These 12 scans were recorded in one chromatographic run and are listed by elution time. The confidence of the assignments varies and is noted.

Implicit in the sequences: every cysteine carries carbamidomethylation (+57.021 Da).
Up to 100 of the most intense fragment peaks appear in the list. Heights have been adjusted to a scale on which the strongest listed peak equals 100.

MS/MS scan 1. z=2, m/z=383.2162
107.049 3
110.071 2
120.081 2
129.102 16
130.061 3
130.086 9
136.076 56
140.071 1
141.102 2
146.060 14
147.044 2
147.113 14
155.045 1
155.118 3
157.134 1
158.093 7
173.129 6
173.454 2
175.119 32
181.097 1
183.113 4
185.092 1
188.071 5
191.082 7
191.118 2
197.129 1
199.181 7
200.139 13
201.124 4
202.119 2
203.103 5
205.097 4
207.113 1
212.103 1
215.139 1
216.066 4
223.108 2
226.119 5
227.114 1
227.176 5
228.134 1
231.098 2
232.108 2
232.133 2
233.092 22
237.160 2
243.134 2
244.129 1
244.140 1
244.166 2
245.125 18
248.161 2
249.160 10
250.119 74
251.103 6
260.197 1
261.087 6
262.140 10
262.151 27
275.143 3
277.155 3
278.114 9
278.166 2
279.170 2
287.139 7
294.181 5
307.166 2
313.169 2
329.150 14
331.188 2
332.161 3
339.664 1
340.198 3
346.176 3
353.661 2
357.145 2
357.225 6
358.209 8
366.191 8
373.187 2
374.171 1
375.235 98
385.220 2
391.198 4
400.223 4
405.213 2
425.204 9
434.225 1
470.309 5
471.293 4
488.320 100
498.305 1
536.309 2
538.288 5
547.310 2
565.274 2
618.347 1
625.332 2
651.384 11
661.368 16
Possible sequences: none found

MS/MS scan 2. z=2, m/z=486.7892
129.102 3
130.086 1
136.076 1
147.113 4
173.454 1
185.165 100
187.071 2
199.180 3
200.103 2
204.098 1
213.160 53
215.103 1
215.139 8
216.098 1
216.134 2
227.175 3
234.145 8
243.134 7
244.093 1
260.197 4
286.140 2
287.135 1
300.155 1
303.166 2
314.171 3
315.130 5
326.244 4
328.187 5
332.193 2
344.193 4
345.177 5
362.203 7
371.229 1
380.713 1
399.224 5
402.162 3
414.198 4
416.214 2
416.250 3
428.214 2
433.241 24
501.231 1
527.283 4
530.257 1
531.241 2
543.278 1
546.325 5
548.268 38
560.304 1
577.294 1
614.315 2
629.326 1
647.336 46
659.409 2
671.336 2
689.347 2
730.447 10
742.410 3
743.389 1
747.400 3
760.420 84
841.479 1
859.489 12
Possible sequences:
1. LVIVDAQSK (prob. 0.99)
Explained peaks:
a2 185.165
y7 760.420
b2 213.160
y6 647.336
y5 548.268
y4 433.241
y8 859.489
y2 234.145
y3 362.203
int. IVD 328.187
int. DAQ 315.130
y3-NH3 345.177
int. IVDA 399.224
b3 326.244
y3-H2O 344.193
y1 147.113
int. VDAQ 414.198
y1-H2O 129.102
y7-H2O 742.410
int. DAQS 402.162
int. AQ 200.103
int. VDA 286.140
y5-NH3 531.241
int. DA 187.071
y2-H2O 216.134
y4-NH3 416.214
y6-H2O 629.326
int. AQS 287.135
y5-H2O 530.257
int. VD 215.103
y7-NH3 743.389
y1-NH3 130.086
int. QS 216.098
y8-H2O 841.479
y7++ 380.713

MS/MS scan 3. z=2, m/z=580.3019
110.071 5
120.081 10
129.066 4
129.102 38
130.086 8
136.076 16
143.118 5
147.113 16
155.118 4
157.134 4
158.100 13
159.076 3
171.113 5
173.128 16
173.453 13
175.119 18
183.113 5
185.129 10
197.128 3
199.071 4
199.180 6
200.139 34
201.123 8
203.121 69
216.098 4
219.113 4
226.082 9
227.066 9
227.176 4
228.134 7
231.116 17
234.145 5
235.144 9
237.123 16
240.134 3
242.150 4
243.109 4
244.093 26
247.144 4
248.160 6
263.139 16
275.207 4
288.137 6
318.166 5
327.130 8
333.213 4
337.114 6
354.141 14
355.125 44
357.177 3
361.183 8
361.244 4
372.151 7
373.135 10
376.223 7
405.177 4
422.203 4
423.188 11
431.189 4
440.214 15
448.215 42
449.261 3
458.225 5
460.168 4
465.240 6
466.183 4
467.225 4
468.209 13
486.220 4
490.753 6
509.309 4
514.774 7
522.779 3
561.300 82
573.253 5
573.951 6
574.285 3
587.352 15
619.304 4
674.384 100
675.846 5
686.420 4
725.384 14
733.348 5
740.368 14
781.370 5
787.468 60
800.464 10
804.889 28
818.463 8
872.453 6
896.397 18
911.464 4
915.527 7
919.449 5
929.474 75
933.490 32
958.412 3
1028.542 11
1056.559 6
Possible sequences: unknown
Some peaks fit a peptide that may have been co-isolated: MVGFSESFKK, 2+, precursor 580.29. Ions: y1 147.113, b2 231.116, y2 275.207, b3 288.137, y4 509.309, y6 725.384, y7 872.453, y8 929.474, y9 1028.542

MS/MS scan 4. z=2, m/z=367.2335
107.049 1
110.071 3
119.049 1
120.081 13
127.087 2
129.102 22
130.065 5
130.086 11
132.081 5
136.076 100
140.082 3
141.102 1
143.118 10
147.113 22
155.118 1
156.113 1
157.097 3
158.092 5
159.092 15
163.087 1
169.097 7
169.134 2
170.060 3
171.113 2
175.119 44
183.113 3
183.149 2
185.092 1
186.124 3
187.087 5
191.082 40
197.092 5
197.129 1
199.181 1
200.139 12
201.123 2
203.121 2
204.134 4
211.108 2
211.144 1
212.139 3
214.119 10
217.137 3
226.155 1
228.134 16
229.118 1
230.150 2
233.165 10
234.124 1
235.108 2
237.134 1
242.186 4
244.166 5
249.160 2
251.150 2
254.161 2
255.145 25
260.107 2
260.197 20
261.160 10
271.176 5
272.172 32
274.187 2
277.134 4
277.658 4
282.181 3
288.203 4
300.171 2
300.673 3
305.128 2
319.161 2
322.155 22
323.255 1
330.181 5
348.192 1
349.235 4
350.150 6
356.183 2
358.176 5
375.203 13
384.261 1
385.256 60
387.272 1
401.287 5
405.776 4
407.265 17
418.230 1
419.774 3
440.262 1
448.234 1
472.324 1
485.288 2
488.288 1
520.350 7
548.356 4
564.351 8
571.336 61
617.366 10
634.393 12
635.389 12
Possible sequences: none found

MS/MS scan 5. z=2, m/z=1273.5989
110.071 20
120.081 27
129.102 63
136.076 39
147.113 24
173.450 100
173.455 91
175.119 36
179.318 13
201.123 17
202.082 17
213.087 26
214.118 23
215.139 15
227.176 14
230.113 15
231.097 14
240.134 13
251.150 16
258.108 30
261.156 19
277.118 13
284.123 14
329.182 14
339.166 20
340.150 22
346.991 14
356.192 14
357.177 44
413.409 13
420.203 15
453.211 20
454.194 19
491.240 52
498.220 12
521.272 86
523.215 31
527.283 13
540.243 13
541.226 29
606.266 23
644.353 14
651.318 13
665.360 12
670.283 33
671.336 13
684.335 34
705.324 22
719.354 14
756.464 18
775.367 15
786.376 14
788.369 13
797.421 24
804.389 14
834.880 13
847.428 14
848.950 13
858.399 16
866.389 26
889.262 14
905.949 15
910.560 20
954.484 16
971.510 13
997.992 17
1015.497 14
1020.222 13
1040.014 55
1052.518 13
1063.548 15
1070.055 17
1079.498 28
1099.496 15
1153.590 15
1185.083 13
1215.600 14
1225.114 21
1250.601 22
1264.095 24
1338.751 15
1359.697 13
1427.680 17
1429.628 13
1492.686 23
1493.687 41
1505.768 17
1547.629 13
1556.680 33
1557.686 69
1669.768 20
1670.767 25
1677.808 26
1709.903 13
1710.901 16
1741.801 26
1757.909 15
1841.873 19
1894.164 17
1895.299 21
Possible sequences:
1. KELNSFTALGADAYNVM[Oxidation]VDAMNR (prob. 0.50)
Explained peaks:
y4 491.240
immonium Y 136.076
y1 175.119
y20-H2O++ 1079.498
immonium F 120.081
b16-NH3 1677.808
y5 606.266
b17 1841.873
y3 420.203
b13-NH3++ 651.318
b2-H2O 240.134
y7-CH4SO 788.369

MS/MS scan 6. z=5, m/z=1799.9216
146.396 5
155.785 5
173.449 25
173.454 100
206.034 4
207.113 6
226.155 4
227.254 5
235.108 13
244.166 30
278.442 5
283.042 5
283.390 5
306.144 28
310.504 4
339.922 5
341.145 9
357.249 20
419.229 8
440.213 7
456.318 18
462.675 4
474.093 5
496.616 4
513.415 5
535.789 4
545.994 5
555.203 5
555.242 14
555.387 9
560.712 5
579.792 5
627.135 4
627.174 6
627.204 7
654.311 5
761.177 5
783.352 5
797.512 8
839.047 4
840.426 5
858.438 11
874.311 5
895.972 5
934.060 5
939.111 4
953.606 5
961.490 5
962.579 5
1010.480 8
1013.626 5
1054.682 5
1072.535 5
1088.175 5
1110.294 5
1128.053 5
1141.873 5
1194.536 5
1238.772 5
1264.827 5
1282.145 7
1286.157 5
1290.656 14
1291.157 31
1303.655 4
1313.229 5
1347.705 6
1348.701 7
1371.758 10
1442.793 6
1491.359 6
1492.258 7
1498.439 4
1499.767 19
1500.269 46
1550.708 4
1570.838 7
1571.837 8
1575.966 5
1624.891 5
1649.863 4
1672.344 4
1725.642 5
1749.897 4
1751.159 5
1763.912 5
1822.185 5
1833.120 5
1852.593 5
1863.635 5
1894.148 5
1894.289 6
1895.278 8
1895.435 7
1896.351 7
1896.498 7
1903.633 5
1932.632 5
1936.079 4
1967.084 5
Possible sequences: not identified

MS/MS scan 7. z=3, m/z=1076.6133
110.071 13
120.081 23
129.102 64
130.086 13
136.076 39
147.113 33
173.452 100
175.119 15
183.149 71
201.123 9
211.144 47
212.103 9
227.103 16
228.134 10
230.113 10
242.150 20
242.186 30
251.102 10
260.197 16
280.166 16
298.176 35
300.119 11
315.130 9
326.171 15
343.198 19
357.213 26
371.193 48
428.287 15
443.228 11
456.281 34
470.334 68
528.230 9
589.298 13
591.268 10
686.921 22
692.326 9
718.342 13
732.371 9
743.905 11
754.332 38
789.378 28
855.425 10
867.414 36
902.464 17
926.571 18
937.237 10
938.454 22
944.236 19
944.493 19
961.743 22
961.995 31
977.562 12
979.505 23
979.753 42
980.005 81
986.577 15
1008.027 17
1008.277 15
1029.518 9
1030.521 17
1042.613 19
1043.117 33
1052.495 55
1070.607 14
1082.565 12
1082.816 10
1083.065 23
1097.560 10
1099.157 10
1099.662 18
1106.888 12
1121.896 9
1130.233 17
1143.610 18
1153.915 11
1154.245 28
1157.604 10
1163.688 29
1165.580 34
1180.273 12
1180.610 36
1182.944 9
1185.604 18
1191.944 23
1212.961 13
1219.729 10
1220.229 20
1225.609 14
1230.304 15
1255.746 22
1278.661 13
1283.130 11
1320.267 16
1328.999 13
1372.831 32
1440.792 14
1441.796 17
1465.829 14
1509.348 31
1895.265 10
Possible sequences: unidentified

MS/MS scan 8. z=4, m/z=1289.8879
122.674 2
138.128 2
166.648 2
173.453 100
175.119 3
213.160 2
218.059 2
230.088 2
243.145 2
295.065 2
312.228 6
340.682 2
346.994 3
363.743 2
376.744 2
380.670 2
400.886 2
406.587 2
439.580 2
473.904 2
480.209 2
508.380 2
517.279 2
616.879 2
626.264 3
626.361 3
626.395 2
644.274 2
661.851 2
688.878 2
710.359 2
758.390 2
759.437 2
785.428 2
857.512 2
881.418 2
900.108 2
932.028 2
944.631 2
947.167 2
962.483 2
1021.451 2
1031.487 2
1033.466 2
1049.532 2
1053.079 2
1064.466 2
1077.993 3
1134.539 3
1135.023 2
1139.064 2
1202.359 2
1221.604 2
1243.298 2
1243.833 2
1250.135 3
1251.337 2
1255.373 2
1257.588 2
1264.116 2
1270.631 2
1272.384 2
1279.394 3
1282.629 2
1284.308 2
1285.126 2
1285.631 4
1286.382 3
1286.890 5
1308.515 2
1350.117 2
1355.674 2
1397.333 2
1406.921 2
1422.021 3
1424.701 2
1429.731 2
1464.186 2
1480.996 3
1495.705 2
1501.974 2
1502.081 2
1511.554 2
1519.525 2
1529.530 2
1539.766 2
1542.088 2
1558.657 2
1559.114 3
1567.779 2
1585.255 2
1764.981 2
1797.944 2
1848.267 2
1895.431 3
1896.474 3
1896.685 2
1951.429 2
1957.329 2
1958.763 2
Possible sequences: unassigned

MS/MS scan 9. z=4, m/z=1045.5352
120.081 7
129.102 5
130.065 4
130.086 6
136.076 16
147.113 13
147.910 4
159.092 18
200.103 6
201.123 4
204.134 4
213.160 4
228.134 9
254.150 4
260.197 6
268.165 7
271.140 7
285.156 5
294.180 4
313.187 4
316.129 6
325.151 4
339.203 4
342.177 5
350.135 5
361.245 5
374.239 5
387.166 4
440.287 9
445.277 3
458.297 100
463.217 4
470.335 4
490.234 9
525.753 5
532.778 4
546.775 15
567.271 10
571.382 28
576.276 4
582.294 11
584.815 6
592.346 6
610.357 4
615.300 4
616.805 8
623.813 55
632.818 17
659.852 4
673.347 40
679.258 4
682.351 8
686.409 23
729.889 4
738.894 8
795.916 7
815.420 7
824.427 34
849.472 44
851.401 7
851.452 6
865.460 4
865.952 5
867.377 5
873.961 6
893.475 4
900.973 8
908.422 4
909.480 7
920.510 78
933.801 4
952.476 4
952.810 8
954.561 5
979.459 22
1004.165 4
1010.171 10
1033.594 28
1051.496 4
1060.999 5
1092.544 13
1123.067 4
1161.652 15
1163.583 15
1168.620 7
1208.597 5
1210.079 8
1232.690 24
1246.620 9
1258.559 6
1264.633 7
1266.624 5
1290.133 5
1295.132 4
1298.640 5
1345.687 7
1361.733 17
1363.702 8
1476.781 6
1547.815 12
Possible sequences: no confident match

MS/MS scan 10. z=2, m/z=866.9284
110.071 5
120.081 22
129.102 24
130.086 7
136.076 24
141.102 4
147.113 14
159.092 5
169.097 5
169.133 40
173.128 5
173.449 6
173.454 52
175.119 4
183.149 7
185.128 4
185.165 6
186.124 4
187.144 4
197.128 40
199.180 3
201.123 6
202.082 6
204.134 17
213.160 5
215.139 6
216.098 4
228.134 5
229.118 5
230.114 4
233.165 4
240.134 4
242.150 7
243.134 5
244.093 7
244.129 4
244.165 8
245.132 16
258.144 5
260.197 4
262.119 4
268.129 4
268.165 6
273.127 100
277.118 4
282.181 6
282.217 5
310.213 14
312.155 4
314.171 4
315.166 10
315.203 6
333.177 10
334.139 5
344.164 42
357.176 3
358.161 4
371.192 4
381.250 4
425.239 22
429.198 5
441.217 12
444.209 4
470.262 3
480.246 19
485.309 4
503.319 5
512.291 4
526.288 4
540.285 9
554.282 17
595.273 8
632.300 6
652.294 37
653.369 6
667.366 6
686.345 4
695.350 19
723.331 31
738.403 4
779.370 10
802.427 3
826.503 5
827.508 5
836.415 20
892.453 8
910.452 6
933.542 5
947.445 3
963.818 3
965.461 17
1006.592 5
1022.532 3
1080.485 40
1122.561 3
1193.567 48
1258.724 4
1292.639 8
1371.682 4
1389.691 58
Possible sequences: unidentified

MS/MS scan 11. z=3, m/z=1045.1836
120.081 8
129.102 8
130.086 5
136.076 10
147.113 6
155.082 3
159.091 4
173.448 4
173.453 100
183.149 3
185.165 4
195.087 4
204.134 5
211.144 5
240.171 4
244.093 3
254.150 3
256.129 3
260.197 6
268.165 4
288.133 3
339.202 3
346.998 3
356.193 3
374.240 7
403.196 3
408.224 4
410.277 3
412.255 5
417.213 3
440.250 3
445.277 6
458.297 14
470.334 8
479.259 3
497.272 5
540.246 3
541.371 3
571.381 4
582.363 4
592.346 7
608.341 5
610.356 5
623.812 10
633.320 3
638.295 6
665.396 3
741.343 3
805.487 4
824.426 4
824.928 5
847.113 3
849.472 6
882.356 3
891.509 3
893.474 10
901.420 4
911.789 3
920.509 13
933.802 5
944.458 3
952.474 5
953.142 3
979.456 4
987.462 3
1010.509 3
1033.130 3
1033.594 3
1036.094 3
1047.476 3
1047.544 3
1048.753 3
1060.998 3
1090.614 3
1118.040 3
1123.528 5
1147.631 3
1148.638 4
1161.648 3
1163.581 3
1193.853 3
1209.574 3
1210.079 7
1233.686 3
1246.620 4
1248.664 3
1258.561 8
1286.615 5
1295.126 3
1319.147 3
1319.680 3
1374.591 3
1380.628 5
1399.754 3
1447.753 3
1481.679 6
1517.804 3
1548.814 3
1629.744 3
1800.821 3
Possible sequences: no peptide assigned

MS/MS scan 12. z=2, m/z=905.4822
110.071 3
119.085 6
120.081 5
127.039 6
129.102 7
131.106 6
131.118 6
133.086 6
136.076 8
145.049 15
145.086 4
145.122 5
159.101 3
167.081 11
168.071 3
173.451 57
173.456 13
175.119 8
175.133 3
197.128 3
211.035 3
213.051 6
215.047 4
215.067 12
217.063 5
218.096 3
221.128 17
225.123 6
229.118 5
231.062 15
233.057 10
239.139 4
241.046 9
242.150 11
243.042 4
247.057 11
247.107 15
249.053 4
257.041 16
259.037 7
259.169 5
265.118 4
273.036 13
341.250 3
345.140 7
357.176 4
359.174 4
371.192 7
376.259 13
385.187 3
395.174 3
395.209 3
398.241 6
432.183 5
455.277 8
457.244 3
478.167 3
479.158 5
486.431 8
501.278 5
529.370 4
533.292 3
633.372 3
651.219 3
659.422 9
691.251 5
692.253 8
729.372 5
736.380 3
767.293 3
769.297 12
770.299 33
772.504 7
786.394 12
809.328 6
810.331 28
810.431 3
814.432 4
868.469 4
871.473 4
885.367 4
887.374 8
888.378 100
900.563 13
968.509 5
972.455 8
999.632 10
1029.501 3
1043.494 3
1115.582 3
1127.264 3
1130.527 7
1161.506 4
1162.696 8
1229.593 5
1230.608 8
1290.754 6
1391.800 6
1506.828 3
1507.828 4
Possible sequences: not identified
Some peaks fit a peptide that may have been co-isolated: LQEVTGRPFVTAGDLVEATQDTGAYVQISGVLKR, 4+, precursor 905.48. Ions: y1 175.119, b2 242.150, b3 371.192, y6 659.422, y7 772.504, y8 900.563, y9 999.632, y10 1162.696, y12 1290.754, y13 1391.800, y14 1506.828

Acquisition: Species listed for the study: Sulfurospirillum multivorans and Sulfurospirillum cavolei NBRC 109482. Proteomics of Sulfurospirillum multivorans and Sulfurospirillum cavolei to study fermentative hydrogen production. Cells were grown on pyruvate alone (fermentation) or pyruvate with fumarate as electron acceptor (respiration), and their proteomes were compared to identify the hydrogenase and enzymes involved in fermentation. Protein cleavage by trypsin. Run on Orbitrap Fusion, fragmented with HCD.